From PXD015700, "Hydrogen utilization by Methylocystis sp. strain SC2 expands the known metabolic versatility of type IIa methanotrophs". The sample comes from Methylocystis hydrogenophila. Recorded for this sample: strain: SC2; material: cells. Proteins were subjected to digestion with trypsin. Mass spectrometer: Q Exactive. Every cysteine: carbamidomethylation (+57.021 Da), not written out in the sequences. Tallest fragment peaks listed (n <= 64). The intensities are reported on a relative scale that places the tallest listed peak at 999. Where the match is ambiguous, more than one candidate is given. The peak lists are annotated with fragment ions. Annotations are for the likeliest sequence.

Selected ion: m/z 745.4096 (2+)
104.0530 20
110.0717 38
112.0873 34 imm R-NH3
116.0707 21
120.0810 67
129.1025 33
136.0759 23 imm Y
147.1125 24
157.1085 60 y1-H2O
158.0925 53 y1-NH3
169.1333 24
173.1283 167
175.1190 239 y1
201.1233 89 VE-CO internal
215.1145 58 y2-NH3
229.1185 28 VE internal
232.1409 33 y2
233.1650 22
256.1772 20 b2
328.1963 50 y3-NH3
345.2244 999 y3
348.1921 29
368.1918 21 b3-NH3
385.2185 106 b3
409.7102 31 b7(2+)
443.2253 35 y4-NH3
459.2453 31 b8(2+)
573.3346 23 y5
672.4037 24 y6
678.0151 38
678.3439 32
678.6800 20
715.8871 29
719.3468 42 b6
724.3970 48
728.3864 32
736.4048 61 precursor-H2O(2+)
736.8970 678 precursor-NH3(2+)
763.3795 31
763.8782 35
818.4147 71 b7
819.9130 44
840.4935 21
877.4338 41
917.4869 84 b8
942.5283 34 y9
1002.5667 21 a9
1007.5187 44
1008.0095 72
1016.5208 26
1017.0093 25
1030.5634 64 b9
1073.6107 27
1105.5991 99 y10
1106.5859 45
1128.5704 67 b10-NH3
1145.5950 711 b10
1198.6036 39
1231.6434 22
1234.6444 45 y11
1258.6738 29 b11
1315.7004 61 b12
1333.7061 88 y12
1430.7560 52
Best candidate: RVEYGNVVIDLGR (0.99)
PTMs: none
Formula: C65H108N20O20
Precursor error: -0.2 ppm
Share of listed intensity explained: 78%
Protein: Transcription termination/antitermination protein NusA (nusA, A0ABX6EI30)
Neutral mass: 1488.805 Da